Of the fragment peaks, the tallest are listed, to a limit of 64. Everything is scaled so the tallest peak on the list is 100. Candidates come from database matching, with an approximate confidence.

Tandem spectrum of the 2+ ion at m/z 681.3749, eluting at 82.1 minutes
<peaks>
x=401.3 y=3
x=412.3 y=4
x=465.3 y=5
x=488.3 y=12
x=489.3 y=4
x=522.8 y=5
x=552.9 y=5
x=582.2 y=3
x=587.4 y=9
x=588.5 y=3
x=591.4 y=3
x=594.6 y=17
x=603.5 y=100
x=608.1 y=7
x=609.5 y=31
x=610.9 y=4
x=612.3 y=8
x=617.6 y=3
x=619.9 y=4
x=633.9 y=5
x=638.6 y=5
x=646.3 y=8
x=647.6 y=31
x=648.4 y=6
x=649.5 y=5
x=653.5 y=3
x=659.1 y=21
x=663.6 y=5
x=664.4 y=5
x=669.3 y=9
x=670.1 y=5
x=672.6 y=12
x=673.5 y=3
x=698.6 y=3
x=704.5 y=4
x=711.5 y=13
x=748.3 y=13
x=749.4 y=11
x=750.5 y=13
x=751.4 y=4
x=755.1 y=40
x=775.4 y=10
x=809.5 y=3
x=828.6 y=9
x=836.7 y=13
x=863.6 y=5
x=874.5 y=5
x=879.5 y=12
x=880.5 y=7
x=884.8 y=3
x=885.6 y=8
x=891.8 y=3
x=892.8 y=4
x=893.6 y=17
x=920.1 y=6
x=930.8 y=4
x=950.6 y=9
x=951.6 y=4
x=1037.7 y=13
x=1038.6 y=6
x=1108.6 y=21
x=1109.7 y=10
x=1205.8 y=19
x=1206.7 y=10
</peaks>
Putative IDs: {"(cam)-VPASAEYVSLIR": "90%"}
Modified residues: carbamidomethylation on the N-terminus | Theoretical neutral mass: 1360.7351 Da | Backbone bonds with an ion: 9 of 11 | Protein match: Serine-protein kinase RsbW (rsbW, A6QIR1) | Location: 12-23 | Protein's organism: Staphylococcus aureus | Residues the ladder does not order: L10-R12
Interpreted peaks:
- 401.3: y3
- 488.3: y4
- 587.4: y5
- 750.5: y6
- 879.5: y7
- 950.6: y8
- 1037.7: y9
- 1108.6: y10
- 1205.8: y11
- 603.5: y11++
- 412.3: b4
- 612.3: b6
- 775.4: b7
- 874.5: b8
- 465.3: b5-H2O
- 672.6: prec-H2O++
- 489.3: y4 M+1
- 588.5: y5 M+1
- 751.4: y6 M+1
- 880.5: y7 M+1
- 951.6: y8 M+1
- 1038.6: y9 M+1
- 1109.7: y10 M+1
- 1206.7: y11 M+1

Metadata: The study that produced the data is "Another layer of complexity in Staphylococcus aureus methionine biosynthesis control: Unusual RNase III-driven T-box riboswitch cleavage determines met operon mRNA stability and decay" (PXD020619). The biological source of the sample is Staphylococcus aureus subsp. aureus str. Newman. Sample details: strain: Newman; material: cells; medium: chemically defined medium without methionine; treatment: methionine addition after methionine deprivation; dose: 10 mM methionine; time: 240 min after methionine addition; method: Orbitrap Elite, label-free. Protease used: trypsin. Fragmentation technique: CID. The fragment scans are low resolution (about ±0.5 m/z).